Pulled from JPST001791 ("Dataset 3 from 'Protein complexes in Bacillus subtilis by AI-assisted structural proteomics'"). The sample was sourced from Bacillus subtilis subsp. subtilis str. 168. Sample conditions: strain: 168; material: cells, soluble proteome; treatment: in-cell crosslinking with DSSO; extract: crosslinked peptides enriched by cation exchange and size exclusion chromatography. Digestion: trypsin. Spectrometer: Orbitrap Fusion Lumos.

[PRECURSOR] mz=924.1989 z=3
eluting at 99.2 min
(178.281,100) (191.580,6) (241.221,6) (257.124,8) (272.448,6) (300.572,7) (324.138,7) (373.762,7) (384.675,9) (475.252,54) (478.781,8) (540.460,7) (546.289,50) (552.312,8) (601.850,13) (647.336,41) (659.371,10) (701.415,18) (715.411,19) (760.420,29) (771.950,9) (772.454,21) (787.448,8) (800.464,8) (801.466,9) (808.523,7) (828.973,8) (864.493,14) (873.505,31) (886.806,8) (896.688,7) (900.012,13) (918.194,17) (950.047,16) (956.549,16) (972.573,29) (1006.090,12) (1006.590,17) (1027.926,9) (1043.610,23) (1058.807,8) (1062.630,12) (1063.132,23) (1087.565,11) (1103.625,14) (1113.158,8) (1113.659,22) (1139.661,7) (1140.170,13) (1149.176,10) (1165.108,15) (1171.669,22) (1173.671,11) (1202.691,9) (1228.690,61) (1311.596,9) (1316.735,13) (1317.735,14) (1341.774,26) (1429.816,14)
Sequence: ASGRSLLTGLFVGGIIGGAAVLLTAPSSGK, almost certain
Mods: none | Monoisotopic mass: 2769.5753 Da | Mass error: -0.1 ppm | Intensity explained: 65% | Bonds covered: 15 of 29 | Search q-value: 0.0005 | Organism: Bacillus subtilis | Measured neutral mass: 2769.575 Da
Peak assignments: 475.252 = y(5), 546.289 = y(6), 647.336 = y(7), 760.420 = y(8), 873.505 = y(9), 972.573 = y(10), 1043.610 = y(11), 1171.669 = y(13), 1228.690 = y(14), 1341.774 = y(15), 956.549 = b(10), 478.781 = b(10)(2+), 1103.625 = b(11), 552.312 = b(11)(2+), 1202.691 = b(12), 601.850 = b(12)(2+), 1316.735 = b(14), 1429.816 = b(15), 715.411 = b(15)(2+), 771.950 = b(16)(2+), 800.464 = b(17)(2+), 828.973 = b(18)(2+), 864.493 = b(19)(2+), 900.012 = b(20)(2+), 1006.090 = b(22)(2+), 1062.630 = b(23)(2+), 1113.158 = b(24)(2+), 1139.661 = b(25)-18(2+), 1140.170 = b(25)-17(2+), 918.194 = parent-18(3+), 257.124 = int. GGAA, 1006.590 = b(22)(2+) 13C, 1063.132 = b(23)(2+) 13C, 1317.735 = b(14) 13C